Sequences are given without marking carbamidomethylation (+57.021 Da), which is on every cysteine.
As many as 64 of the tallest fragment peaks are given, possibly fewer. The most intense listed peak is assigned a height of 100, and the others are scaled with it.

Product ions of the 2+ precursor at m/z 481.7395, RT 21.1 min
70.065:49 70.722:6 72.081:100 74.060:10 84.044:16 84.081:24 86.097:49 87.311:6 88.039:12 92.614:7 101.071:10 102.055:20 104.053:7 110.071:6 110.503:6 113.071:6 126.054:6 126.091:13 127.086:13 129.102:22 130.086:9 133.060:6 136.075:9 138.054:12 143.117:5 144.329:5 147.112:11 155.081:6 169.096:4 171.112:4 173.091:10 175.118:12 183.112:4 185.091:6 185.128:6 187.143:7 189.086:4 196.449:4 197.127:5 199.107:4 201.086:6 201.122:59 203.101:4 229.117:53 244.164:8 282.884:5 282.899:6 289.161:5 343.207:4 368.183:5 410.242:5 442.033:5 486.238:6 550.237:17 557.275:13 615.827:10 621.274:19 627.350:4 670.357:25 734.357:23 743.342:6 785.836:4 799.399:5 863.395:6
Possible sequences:
1. VELANM[Oxidation]NR (0.99)
Modifications: oxidation on M6
Elemental formula: C38H67N13O14S
Precursor error: -0.7 ppm
Intensity explained: 54%
Backbone bonds with an ion: 6 of 7
Peak assignments: {"72.081": "imm(V)", "84.044": "imm(E-18)", "86.097": "imm(L/I)", "102.055": "imm(E)", "104.053": "imm(M)", "175.118": "y1", "185.128": "int. LA", "201.122": "a2", "229.117": "b2", "289.161": "y2", "486.238": "y4-64", "550.237": "y4", "557.275": "y5-64", "621.274": "y5", "670.357": "y6-64", "734.357": "y6", "799.399": "y7-64", "863.395": "y7"}

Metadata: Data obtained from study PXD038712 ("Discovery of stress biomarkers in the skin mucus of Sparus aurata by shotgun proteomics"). The sample analysed here came from Sparus aurata. Sample details: material: skin mucus; treatment: hypoxia. Digested with trypsin. Instrument | Q Exactive.